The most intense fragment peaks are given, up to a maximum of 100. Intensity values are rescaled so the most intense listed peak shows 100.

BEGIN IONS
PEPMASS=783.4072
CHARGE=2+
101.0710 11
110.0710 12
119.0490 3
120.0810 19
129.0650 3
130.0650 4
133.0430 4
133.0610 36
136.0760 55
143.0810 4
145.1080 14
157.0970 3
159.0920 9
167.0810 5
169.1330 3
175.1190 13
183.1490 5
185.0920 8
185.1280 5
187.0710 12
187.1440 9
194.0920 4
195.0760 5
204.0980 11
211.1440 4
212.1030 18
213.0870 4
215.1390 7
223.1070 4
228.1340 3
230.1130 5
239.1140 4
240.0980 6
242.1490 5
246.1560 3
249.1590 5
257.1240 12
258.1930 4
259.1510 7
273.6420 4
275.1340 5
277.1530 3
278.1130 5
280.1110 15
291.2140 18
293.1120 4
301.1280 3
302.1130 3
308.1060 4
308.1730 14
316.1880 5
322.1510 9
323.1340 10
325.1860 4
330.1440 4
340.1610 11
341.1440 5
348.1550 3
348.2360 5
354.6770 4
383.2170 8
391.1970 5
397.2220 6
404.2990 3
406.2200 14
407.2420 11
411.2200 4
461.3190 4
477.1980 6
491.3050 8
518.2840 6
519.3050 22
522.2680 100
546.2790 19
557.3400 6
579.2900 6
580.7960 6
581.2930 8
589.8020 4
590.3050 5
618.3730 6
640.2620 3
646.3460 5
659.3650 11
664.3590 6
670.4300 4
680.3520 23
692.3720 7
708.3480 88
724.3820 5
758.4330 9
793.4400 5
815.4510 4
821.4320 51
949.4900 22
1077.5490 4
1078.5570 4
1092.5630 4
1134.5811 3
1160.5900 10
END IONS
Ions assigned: 522.2680 is b3; 708.3480 is b4; 136.0760 is imm. Y; 821.4320 is b5; 133.0610 is y1; 680.3520 is a4; 949.4900 is b6; 212.1030 is QT-H2O internal; 145.1080 is intact tag; 308.1730 is b1; 257.1240 is y3-H2O; 187.0710 is y2-NH3; 204.0980 is y2; 407.2420 is b2; 101.0710 is imm. Q; 1160.5900 is b8-H2O; 187.1440 is TI-CO internal; 159.0920 is imm. W; 215.1390 is TI internal; 242.1490 is IQ internal; 185.1280 is IA internal; 230.1130 is QT internal; 275.1340 is y3; 793.4400 is a5; 143.0810 is AA internal; 1078.5570 is b7 iso1; 1077.5490 is b7; 302.1130 is N[Deamidated]W internal
Match: [iTRAQ4plex]-YVN[Deamidated]WIQQTIAAN
Posterior probability: 0.99
Monoisotopic mass: 1564.8007 Da
Intensity explained: 54%
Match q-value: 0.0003
Order not fixed by the main ion series: T8-I9

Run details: Species: Mus musculus. Recorded for this sample: material: sperm; itraq mix: Cmtm4 knockout and wild type. Peptides were generated by digestion with trypsin. Spectra were acquired on Q Exactive.